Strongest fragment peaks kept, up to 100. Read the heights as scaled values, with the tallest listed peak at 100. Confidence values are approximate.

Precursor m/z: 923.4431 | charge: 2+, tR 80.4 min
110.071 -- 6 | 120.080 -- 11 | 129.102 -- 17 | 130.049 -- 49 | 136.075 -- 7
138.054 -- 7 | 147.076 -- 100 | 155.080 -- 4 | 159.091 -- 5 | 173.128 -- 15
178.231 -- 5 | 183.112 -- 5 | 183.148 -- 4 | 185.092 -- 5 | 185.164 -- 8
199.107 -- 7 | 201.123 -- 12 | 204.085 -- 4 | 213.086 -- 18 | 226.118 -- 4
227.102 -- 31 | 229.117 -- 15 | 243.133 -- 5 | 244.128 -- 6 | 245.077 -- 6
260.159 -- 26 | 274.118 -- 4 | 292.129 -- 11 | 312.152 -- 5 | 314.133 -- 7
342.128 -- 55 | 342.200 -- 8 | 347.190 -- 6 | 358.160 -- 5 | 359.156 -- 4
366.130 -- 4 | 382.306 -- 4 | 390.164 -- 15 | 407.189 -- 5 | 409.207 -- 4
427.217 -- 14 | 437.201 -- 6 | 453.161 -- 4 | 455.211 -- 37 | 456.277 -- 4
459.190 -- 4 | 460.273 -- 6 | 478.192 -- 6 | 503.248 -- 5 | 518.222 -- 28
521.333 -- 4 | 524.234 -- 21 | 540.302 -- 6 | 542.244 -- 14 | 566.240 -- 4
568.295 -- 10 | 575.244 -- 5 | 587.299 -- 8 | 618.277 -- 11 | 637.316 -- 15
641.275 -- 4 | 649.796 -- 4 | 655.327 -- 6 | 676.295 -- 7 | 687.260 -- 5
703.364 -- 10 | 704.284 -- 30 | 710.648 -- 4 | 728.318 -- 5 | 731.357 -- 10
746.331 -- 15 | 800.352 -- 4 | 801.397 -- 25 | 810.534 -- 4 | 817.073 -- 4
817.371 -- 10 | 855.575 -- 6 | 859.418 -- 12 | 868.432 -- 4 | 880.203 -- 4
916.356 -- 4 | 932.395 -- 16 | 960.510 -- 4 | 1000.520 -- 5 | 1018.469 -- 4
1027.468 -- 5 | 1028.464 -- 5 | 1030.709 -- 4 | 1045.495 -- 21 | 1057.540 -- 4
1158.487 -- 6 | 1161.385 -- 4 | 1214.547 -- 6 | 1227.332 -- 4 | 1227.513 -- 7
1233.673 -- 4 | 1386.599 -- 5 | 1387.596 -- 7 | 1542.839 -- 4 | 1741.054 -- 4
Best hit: IDLPEYQGEPDEISIQ 99%
Elemental formula: C81H124N18O31
Calculated mass: 1844.8680 Da
Protein match: Inosine triphosphate pyrophosphatase (ITPA, Q9BY32)
Protein positions: 40-55
Taxon: Homo sapiens
Residues the ladder does not order: I1-D2, P4-E5, G8-E9, P10-E12
Identified fragments: 130.049 y1-NH3+; 136.075 immonium Y; 147.076 y1+; 201.123 a2+; 229.117 b2+; 243.133 y2-NH3+; 260.159 y2+; 342.128 int EPD; 342.200 b3+; 347.190 y3+; 358.160 int DEI; 390.164 int PEY; 455.211 int DLPE; 460.273 y4+; 478.192 int EYQG; 503.248 int LPEY; 518.222 int PEYQ; 540.302 a5+; 542.244 int PDEIS; 568.295 b5+; 575.244 int PEYQG; 655.327 int PDEISI; 703.364 a6+; 704.284 int PEYQGE; 731.357 b6+; 801.397 y7+; 859.418 b7+; 1027.468 b9-H2O+; 1028.464 b9-H2O+ isotope; 1386.599 b12+; 1387.596 b12+ isotope

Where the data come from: The sample was sourced from Homo sapiens. Experimental condition: material: tumor tissue; clinical group: clear cell renal cell carcinoma; extract: HLA class II peptides (Tü39 and L243 immunoprecipitation). A protease was not used on the sample before the peptides were measured. The spectra come from LTQ Orbitrap, and fragmentation was by HCD.